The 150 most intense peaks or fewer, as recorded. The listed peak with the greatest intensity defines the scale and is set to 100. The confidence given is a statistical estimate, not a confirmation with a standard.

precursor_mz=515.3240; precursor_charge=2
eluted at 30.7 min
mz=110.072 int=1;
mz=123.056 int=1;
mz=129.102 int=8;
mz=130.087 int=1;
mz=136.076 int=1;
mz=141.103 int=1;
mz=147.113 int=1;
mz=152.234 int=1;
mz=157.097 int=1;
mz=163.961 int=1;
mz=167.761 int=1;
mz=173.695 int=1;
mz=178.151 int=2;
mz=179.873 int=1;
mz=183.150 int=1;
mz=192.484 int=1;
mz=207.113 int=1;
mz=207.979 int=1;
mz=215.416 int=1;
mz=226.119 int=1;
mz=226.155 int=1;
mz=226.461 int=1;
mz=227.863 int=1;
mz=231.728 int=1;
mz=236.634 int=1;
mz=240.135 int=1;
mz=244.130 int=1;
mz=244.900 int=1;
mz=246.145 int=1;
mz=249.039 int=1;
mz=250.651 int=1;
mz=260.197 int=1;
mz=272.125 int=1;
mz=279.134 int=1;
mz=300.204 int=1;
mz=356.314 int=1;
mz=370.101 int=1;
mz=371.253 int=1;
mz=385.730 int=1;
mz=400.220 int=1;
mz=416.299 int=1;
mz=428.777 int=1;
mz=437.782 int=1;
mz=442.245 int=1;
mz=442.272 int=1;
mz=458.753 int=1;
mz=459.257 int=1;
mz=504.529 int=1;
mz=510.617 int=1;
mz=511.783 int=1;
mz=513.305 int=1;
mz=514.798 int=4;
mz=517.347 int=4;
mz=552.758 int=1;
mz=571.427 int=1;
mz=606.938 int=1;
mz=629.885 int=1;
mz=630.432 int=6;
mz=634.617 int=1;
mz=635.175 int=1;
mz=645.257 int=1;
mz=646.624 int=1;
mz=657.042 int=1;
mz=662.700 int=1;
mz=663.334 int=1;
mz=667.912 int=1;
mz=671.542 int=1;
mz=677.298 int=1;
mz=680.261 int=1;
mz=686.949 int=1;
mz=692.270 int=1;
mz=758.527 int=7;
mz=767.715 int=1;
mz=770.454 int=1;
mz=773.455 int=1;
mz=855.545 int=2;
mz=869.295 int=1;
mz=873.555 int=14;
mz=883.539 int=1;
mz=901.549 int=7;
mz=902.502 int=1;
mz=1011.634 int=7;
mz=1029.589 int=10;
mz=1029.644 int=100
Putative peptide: GVDKLTRLK [very strong]
Modifications: none | Matched intensity: 74% | Bond coverage: 7 of 8 | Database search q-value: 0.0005 | Order not fixed by the main ion series: G1-V2
Interpreted peaks: 1029.644 -> precursor, 873.555 -> y7, 129.102 -> a2, 758.527 -> y6, 630.432 -> y5, 517.347 -> y4, 855.545 -> y7-H2O, 244.130 -> a3, 513.305 -> b5, 883.539 -> b8, 157.097 -> b2, 147.113 -> y1, 385.730 -> b7++, 770.454 -> b7, 416.299 -> y3, 260.197 -> y2, 442.272 -> b8++, 400.220 -> b4, 272.125 -> b3, 371.253 -> y6-NH3++, 130.087 -> y1-NH3

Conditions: This one is from Homo sapiens. The sample: strain: ECN90 beta-cell line; material: pancreatic beta cells; treatment: interferon-alpha; fraction: even HPLC fractions pool. The peptides were not produced by a protease digestion step. Note that the instrument was Q Exactive HF.